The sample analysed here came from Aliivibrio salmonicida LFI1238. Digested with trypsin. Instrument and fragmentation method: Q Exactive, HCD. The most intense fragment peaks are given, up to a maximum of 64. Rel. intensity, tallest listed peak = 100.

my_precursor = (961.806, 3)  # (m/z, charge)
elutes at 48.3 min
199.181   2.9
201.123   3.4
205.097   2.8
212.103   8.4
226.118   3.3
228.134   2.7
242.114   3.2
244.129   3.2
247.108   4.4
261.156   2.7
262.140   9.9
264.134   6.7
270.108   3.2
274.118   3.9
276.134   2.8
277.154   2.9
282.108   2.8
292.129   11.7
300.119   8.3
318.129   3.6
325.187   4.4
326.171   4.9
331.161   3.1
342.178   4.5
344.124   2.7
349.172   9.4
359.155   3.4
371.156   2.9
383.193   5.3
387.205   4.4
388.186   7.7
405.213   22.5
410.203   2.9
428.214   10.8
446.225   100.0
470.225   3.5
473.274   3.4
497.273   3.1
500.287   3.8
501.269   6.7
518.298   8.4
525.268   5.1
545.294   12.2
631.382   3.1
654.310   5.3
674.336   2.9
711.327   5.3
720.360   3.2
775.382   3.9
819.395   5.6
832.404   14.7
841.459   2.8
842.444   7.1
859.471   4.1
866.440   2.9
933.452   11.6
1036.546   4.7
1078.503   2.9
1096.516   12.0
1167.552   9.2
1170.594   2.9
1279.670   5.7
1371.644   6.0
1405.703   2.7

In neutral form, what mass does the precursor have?
In daltons, 2882.396, from (m/z − 1.00728) × 3.

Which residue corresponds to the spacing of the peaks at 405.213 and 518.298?
The spacing comes out at 113.085. That corresponds to leucine or isoleucine (L/I), residue mass 113.084.

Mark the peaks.
262.140 y2, 349.172 y3, 446.225 y4, 545.294 y5, 674.336 y6, 775.382 y7, 832.404 y8, 933.452 y9, 1096.516 y10, 1167.552 y11, 1371.644 y13, 292.129 b2, 405.213 b3, 518.298 b4, 631.382 b5, 859.471 b7, 244.129 y2-H2O, 331.161 y3-H2O, 428.214 y4-H2O, 1078.503 y10-H2O, 274.118 b2-H2O, 387.205 b3-H2O, 388.186 b3-NH3, 500.287 b4-H2O, 501.269 b4-NH3, 841.459 b7-H2O, 842.444 b7-NH3, 264.134 a2, 205.097 internal-GF, 212.103 internal-NP, 228.134 internal-LN, 242.114 internal-SGP, 276.134 internal-GFA, 277.154 internal-YL, 282.108 internal-PSD-H2O, 300.119 internal-PSD, 326.171 internal-PVE, 342.178 internal-LNN, 383.193 internal-GPVE, 525.268 internal-PSSGPV

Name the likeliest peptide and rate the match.
QYLILNNPSSGPVEGFAYTGTEVPSDK, high

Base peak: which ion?
The peak at m/z 446.225 is assigned to y4, which represents the last 4 residues (PSDK), charge 1+.

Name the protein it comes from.
Membrane protein, putative phage protein (VSAL_I1921, B6EGM6), residues 111 to 137.

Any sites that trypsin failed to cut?
Zero missed sites.